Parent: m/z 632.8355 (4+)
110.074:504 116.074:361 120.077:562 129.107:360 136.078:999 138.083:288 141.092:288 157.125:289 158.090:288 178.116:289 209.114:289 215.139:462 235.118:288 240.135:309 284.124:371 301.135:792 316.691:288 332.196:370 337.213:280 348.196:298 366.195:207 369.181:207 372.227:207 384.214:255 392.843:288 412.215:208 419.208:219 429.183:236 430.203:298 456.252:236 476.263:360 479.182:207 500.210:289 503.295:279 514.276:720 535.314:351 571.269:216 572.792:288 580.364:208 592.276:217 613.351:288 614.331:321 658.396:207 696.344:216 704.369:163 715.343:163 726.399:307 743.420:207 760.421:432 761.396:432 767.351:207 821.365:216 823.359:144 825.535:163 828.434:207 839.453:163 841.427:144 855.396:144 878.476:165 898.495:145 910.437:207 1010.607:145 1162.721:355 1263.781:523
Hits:
1. YHQAPVVDPHAIGVANVFVPNGAR [90%]
Chemical formula: C115H174N34O31; Calculated monoisotopic mass: 2527.3084 Da; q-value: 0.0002; From protein: Proteasome accessory factor PafA2 (Cgl1496, Q8NQD9); Protein positions: 66-89; Organism: Corynebacterium glutamicum; Measured neutral mass: 2527.313 Da; Order taken from the database: Y1-H2, A4-V6, V7-D8, P9-V17, N21-R24
Explained peaks:
m/z 110.074: Imm-H
m/z 136.078: Imm-Y
m/z 158.090: y1-NH3+
m/z 209.114: y4++
m/z 301.135: b2+
m/z 429.183: b3+
m/z 476.263: int. PHAIG
m/z 514.276: y5+
m/z 613.351: y6+
m/z 696.344: b6+
m/z 760.421: y7+
m/z 910.437: b8+

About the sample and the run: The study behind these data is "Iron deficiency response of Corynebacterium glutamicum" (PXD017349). The biological material was derived from Corynebacterium glutamicum ATCC 13032. The sample: strain: ATCC 13032; genotype: wild type; material: cells; medium: glucose minimal medium; time: late exponential phase; treatment: regular iron; dose: 36 µM iron. Enzyme used for proteolysis: trypsin. Measurements were performed with TripleTOF 6600 as the instrument.